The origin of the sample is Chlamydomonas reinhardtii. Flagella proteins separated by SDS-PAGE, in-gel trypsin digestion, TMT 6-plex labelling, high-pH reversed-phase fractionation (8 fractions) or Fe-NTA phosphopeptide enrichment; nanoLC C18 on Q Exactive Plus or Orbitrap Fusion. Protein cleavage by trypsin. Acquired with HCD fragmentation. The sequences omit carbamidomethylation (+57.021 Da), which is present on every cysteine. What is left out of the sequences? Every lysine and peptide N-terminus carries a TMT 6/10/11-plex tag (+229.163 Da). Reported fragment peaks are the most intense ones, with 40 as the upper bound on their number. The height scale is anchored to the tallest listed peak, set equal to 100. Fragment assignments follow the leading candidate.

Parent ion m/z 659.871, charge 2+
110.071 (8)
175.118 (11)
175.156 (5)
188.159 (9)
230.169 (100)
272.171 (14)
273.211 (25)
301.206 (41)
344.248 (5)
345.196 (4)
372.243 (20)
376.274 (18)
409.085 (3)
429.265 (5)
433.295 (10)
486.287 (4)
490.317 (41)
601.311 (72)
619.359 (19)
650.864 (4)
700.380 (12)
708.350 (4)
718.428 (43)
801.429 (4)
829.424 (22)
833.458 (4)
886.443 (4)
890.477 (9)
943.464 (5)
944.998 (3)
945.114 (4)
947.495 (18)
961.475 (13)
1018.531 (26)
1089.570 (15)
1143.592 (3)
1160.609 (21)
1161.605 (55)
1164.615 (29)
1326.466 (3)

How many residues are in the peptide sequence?
The peptide is 10 residues long.

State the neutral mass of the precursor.
Result 1317.727 Da; calc: (m/z − 1.00728) × 2.

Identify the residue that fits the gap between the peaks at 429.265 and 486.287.
It works out to 57.022, which fits glycine (G) (residue mass 57.021).

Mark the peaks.
230.169 -> whole tag | 273.211 -> a1 | 301.206 -> b1 | 344.248 -> a2 | 372.243 -> b2 | 376.274 -> y1 | 429.265 -> b3 | 433.295 -> y2 | 486.287 -> b4 | 490.317 -> y3 | 601.311 -> b5 | 619.359 -> y4 | 650.864 -> parent-H2O++ | 700.380 -> b6 | 718.428 -> y5 | 801.429 -> a7 | 829.424 -> b7 | 833.458 -> y6 | 886.443 -> b8 | 890.477 -> y7 | 943.464 -> b9 | 947.495 -> y8 | 1018.531 -> y9

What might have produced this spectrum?
  AAGGDVEGGK (0.99)